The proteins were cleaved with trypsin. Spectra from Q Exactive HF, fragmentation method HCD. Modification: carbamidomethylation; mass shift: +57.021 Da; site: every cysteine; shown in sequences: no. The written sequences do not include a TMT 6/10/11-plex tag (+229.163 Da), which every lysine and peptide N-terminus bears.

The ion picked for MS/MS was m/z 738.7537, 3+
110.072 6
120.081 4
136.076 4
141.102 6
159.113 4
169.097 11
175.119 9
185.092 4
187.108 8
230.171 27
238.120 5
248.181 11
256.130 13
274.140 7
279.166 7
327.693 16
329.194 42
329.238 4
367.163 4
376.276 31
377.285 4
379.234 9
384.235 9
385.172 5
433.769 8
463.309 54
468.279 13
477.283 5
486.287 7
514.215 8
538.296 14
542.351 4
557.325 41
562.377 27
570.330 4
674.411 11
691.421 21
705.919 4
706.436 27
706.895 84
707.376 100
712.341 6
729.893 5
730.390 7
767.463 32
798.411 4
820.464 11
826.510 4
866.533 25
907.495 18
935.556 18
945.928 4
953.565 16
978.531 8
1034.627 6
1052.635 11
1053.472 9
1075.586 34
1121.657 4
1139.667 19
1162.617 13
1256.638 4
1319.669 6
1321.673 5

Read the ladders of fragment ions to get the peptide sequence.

Precursor neutral mass is 2213.239 Da (m/z 738.7537, charge state 3+).

For the y series, read from the C-terminus and start from water plus a proton (19.018):
y1 376.276: +357.258 = K(+229.16)
y2 463.309: +87.033 = S
y3 562.377: +99.068 = V
y4 691.421: +129.044 = E
y5 820.464: +129.043 = E
y6 907.495: +87.031 = S
y7 978.531: +71.036 = A
y8 1075.586: +97.055 = P
y9 1162.617: +87.031 = S
What remains between the final y ion and the whole peptide (MH+)? 1051.63 = residues left unassigned

Series: b; read from: N-terminus; start: a proton (1.007):
b2 486.287: +485.280 = a gap consistent with Q + Q, after taking off the terminal +229.16
b3 557.325: +71.038 = A
b5 767.463: +210.138 = a gap that fits L/I + P (order open)
b6 866.533: +99.070 = V
b7 953.565: +87.032 = S
b8 1052.635: +99.070 = V
b9 1139.667: +87.032 = S

Result: <485.280>A<210.138>VSVSPASEEVSK, incomplete where a mass is shown.

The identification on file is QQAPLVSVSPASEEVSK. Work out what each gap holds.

- [+229.1629]-QQ: calculated 485.280, observed 485.280
- PL: calculated 210.137, observed 210.138
Calculated mass 2213.231 Da; observed 2213.239 Da.

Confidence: firm
Peak labels: 376.276 y1; 463.309 y2; 562.377 y3; 691.421 y4; 820.464 y5; 907.495 y6; 978.531 y7; 1075.586 y8; 538.296 y8++; 1162.617 y9; 486.287 b2; 557.325 b3; 767.463 b5; 866.533 b6; 953.565 b7; 1052.635 b8; 1139.667 b9; 468.279 b2-H2O; 935.556 b7-H2O; 1034.627 b8-H2O; 1121.657 b9-H2O; 141.102 int AP-CO; 159.113 int VS-CO; 169.097 int AP; 185.092 int SP; 187.108 int VS; 238.120 int SPA-H2O; 256.130 int SPA; 274.140 int SVS; 385.172 int PASE; 514.215 int PASEE; 230.171 whole tag